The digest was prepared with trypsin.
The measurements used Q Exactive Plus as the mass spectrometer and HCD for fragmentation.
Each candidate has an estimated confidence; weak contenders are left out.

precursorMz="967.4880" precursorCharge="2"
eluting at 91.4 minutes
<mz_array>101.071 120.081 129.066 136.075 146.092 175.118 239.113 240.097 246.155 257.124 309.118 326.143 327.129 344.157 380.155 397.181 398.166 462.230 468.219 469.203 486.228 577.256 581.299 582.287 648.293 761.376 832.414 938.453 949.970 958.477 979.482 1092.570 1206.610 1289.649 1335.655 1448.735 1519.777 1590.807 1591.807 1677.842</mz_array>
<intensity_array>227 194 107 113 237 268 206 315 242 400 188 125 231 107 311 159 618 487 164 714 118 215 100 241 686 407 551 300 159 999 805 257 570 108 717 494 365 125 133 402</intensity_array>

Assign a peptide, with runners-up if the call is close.
QQSAALENLFAIADSEAR
Assignment confidence: firm

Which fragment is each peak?
ion	m/z
y1	175.118
y2	246.155
y4	462.230
y5	577.256
y6	648.293
y7	761.376
y8	832.414
y9	979.482
y10	1092.570
y11	1206.610
y12	1335.655
y13	1448.735
y14	1519.777
y15	1590.807
y16	1677.842
b2	257.124
b3	344.157
b5	486.228
b2-H2O	239.113
b2-NH3	240.097
b3-H2O	326.143
b3-NH3	327.129
b4-H2O	397.181
b4-NH3	398.166
b5-H2O	468.219
b5-NH3	469.203
b6-H2O	581.299
b6-NH3	582.287
b9-NH3	938.453
a1	101.071
precursor-H2O^2+	958.477
imm. F	120.081
y15 isotope	1591.807